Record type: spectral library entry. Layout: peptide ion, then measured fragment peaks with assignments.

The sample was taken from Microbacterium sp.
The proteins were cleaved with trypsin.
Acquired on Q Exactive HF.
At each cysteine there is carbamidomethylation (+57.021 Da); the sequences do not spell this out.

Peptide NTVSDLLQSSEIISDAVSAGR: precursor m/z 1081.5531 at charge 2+
'216.098','41' "b2" | '232.143','10' "y2"
'315.167','19' "b3" | '390.209','49' "y4"
'560.315','49' "y6" | '612.300','21' "b6-H2O"
'762.375','47' "y8" | '875.460','38' "y9"
'988.545','13' "y10" | '1117.591','17' "y11"
'1204.612','55' "y12" | '1291.651','100' "y13"
'1402.693','20' "y14-NH3" | '1419.719','79' "y14"
'1532.772','57' "y15" | '1760.896','13' "y17"
'1847.905','17' "y18"
Confidence in the match: very high

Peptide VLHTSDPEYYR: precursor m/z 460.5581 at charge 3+
'102.055','18' "E immonium" | '110.072','52' "H immonium"
'116.071','12' | '129.102','9'
'136.076','47' "Y immonium" | '147.112','3'
'158.092','9' "y1-NH3" | '175.119','43' "y1"
'185.165','4' "a2" | '199.108','19' "int PE-CO"
'206.093','3' | '214.416','3'
'227.103','18' "int PE" | '239.114','12' "int HT"
'251.150','13' "int LH" | '299.138','12'
'321.155','12' "y2-NH3" | '327.165','4' "b6++"
'338.181','34' "y2" | '350.220','24' "b3"
'352.198','3' "int LHT" | '355.167','3' "y5-H2O++"
'364.173','12' "y5++" | '423.161','17'
'441.172','30' "int HTSD" | '451.266','4' "b4"
'466.208','3' | '484.216','4' "y3-NH3"
'501.245','100' "y3" | '536.247','8'
'554.258','11' | '589.313','3'
'612.276','38' "y4-H2O" | '617.308','4'
'630.288','41' "y4" | '635.311','16' "b6-H2O"
'653.324','42' "b6" | '691.320','9'
'727.341','22' "y5" | '750.382','3' "b7"
Confidence in the match: very high